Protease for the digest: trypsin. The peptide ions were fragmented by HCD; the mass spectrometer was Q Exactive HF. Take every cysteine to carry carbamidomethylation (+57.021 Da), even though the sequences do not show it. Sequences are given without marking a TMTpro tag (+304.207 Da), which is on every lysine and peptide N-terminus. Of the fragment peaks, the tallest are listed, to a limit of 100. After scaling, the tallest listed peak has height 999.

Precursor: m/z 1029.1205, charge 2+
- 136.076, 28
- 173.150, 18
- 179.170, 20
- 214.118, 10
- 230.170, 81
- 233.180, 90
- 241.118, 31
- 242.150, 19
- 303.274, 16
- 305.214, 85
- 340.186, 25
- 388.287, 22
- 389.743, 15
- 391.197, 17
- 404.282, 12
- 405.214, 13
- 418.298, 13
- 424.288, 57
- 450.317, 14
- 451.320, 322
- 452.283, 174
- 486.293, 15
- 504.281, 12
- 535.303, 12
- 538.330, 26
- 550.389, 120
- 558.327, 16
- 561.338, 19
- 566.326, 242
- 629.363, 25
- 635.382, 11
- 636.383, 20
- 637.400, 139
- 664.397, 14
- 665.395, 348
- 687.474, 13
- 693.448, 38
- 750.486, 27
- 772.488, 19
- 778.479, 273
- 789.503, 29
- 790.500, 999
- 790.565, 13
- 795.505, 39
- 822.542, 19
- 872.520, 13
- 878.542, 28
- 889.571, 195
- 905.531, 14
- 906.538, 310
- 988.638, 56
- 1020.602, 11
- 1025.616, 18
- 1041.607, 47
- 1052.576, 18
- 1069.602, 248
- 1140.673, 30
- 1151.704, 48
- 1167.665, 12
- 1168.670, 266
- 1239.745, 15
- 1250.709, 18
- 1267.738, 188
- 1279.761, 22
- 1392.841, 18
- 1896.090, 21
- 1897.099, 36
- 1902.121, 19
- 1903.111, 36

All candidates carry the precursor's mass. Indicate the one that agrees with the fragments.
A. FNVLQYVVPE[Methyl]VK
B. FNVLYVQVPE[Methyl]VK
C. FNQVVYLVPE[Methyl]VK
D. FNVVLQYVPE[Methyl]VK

Option A.

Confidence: probable, 90%
Marked peaks:
ion	m/z
y1	451.320
y2	550.389
y3	693.448
y4	790.500
y5	889.571
y6	988.638
y7	1151.704
y8	1279.761
y9	1392.841
b1	452.283
b2	566.326
b3	665.395
b4	778.479
b5	906.538
b6	1069.602
b7	1168.670
b8	1267.738
y4-18	772.488
b6-17	1052.576
b8-17	1250.709
a1	424.288
a2	538.330
a3	637.400
a4	750.486
a5	878.542
a6	1041.607
a7	1140.673
a8	1239.745
p-17(2+)	1020.602
internal NV	214.118
internal PE[Methyl]	241.118
internal LQ	242.150
internal VPE[Methyl]	340.186
internal QYV	391.197
internal LQY	405.214
internal VLQY	504.281
imm(Y)	136.076
tag ion	305.214